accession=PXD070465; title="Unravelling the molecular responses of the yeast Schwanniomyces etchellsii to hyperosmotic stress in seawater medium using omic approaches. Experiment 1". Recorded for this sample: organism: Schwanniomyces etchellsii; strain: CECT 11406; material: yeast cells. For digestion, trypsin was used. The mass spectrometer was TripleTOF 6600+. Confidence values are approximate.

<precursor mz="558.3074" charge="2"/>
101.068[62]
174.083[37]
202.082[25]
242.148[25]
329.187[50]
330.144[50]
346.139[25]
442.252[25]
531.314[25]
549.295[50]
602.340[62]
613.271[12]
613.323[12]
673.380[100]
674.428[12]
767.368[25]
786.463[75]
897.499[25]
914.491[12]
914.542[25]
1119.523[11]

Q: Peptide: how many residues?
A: Peptide length = 11 residues.

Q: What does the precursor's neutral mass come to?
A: From (m/z − 1.00728) × 2 we get 1114.600 Da.

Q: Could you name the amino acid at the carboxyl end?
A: K, that is, lysine.

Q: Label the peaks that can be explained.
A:
531.314: y5+
602.340: y6+ +A
673.380: y7+ +A
786.463: y8+ +L
914.542: y9+ +Q
202.082: b2+ +NS
330.144: b3+ +Q
897.499: y9-NH3+
549.295: precursor-H2O++
242.148: internal-QL

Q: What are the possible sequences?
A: NSQLAAIEAAK, 99%

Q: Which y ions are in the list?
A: y5, y6, y7, y8 and y9.

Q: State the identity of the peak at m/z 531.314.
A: That's y5+ at m/z 531.314, in other words the last 5 residues (IEAAK), charge 1+.

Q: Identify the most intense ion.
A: That peak, m/z 673.380, is y7+: the last 7 residues (AAIEAAK), charge 1+.